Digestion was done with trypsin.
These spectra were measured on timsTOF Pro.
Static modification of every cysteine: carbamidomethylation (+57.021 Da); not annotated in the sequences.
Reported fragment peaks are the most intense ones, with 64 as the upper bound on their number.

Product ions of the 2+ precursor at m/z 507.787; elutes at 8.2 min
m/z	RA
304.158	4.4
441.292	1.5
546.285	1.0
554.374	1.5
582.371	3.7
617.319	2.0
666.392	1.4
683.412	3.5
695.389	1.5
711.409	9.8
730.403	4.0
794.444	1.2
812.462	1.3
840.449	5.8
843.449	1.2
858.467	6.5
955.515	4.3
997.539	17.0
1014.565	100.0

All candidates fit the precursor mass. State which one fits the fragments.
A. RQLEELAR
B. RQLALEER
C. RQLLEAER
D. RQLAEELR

Choose B, RQLALEER.

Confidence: 99%
Peaks accounted for:
304.16  y2
546.29  y4
554.37  a5
582.37  b5
617.32  y5
683.41  a6
711.41  b6
730.40  y6
840.45  b7
858.47  y7
1014.57  p